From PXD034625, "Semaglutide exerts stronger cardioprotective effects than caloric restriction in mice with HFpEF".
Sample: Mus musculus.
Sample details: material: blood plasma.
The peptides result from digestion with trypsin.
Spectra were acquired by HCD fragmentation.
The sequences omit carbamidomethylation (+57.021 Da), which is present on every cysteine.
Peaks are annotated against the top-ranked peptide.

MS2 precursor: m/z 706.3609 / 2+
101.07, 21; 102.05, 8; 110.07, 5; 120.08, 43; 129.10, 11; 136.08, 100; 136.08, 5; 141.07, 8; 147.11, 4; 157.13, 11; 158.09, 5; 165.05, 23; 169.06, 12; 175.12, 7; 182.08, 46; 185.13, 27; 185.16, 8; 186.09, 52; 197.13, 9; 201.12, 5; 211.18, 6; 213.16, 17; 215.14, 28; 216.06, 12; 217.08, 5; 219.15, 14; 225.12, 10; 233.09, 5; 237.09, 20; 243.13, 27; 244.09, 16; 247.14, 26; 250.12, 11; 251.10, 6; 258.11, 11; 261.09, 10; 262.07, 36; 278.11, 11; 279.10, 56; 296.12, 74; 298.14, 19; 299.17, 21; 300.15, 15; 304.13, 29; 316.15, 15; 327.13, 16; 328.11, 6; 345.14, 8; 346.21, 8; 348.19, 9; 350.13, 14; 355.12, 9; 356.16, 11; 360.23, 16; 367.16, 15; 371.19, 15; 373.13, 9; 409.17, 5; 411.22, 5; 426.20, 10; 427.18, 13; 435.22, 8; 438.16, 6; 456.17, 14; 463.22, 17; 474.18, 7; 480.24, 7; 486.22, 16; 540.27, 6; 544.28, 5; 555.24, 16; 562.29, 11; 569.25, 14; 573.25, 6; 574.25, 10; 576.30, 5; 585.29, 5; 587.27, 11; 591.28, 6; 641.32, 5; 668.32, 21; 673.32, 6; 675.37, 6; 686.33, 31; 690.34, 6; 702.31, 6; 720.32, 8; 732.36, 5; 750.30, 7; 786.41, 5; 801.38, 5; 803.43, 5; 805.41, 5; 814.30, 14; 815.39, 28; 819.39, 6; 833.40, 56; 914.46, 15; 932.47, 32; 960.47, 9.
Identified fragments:
101.07: immonium Q
102.05: immonium E
120.08: immonium F
136.08: immonium Y
157.13: LA-CO internal
158.09: AN-CO internal
182.08: y(1)
185.13: LA internal
185.16: VL-CO internal
186.09: AN internal
201.12: TV internal
213.16: VL internal
215.14: a(2)
217.08: DT internal
219.15: VF-CO internal
225.12: b(2)-H2O
243.13: b(2)
244.09: QD internal
247.14: VF internal
258.11: EQ internal
278.11: y(2)-H2O
279.10: y(2)-NH3
296.12: y(2)
298.14: DTV-H2O internal
299.17: LAN internal
316.15: DTV internal
327.13: QDT-H2O internal
345.14: QDT internal
346.21: VFV internal
348.19: TVF internal
350.13: y(3)-NH3
355.12: EQD-H2O internal
360.23: FVL internal
367.16: y(3)
371.19: b(3)
373.13: EQD internal
463.22: y(4)-NH3
474.18: EQDT internal
480.24: y(4)
486.22: b(4)
562.29: y(5)-NH3
569.25: b(5)-H2O
587.27: b(5)
668.32: b(6)-H2O
686.33: b(6)
805.41: a(7)
815.39: b(7)-H2O
833.40: b(7)
914.46: b(8)-H2O
932.47: b(8)
Candidate peptides: {"LEQDTVFVLANY": "high, 99%"}
Precursor mass error: +2.9 ppm
Intensity explained: 70%
Cleavages seen: 10 of 11
Organism: Mus musculus
Measured neutral mass: 1410.707 Da
Peptide ends: one end was not made by the enzyme
Order not fixed by the main ion series: L1-E2